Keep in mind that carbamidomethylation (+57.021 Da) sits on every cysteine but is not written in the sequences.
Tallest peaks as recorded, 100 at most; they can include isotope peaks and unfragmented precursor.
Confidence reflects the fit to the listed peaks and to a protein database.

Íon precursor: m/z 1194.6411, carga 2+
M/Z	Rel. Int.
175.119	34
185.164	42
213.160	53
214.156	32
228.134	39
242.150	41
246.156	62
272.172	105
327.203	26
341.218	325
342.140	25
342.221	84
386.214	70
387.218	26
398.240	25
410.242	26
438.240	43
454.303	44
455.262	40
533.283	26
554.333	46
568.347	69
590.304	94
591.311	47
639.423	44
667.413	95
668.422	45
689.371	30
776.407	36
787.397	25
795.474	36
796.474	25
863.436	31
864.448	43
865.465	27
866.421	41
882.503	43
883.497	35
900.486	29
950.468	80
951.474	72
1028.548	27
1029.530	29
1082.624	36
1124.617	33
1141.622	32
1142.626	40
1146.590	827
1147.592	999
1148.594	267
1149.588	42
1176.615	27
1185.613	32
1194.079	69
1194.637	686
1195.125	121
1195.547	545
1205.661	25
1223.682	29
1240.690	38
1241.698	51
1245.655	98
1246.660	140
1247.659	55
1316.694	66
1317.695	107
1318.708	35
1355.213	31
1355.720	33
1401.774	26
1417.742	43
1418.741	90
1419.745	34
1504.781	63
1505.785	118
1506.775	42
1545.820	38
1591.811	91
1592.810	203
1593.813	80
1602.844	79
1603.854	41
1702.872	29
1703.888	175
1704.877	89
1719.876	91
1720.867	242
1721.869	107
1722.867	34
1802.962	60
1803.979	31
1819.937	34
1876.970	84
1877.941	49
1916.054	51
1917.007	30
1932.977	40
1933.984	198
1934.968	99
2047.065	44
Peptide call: GNSTILVTGGSGYVGSHTVVELLK
Probability correct: 0.90
PTMs: none
Calculated mass: 2387.2696 Da
Precursor error: -0.8 ppm
Intensity explained: 15%
Bonds covered: 8 of 23
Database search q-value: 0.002
Taxon: Psylliodes chrysocephalus
Precursor neutral mass: 2387.268 Da
Order taken from the database: G1-I5, G12-V14, G15-K24
Annotation:
m/z 1194.637: parent 2+
m/z 1703.888: y17
m/z 1704.877: y17 13C
m/z 1602.844: y16
m/z 1802.962: y18
m/z 1916.054: y19
m/z 1603.854: y16 13C
m/z 1545.820: y15
m/z 1082.624: y10
m/z 1803.979: y18 13C
m/z 900.486: b10
m/z 1401.774: y13
m/z 342.140: b4-H2O

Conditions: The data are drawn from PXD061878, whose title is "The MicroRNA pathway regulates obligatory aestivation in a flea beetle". Derived from Psylliodes chrysocephalus. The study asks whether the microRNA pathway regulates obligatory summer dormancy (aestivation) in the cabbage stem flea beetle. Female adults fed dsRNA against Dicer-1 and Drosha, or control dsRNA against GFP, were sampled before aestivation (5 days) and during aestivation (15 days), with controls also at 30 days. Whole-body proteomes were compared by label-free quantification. Peptides were generated by digestion with trypsin. The spectra come from Q Exactive, and fragmentation was by HCD.